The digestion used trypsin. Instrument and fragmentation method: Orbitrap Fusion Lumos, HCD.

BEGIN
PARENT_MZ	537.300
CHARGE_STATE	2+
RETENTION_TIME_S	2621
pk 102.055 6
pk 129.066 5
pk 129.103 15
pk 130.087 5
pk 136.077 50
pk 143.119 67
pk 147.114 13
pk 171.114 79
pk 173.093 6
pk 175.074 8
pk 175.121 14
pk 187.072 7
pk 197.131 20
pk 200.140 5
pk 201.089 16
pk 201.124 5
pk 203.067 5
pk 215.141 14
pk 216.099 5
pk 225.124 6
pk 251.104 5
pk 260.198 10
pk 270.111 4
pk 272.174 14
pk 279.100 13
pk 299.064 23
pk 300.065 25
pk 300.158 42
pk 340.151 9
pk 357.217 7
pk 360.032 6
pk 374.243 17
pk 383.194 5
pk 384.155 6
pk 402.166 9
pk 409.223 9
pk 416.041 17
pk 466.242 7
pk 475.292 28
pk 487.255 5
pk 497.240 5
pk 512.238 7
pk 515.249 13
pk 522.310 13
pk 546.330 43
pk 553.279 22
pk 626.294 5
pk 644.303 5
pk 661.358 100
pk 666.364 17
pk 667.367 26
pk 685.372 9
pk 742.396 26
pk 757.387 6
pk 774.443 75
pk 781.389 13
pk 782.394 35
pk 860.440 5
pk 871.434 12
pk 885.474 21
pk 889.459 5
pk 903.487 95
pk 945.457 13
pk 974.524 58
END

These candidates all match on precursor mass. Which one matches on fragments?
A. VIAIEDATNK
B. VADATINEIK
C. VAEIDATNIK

Pick C, VAEIDATNIK. Matched b and y ions per candidate: 2 for A, 5 for B and 11 for C.

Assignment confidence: firm, 99%
Annotation: 102.055 Imm-E | 129.103 y1-H2O | 130.087 y1-NH3 | 143.119 a2 | 147.114 y1 | 171.114 b2 | 173.093 internal AT | 187.072 internal DA | 201.089 internal AE | 216.099 internal TN | 260.198 y2 | 300.158 b3 | 357.217 y3-NH3 | 374.243 y3 | 402.166 internal DATN | 475.292 y4 | 546.330 y5 | 661.358 y6 | 774.443 y7 | 885.474 y8-H2O | 903.487 y8 | 974.524 y9
Further peaks fit a co-eluting peptide: DSEGYIYAR, 2+, precursor 537.25. Ions: 175.121 y1 | 203.067 b2 | 409.223 y3 | 522.310 y4 | 685.372 y5 | 742.396 y6 | 871.434 y7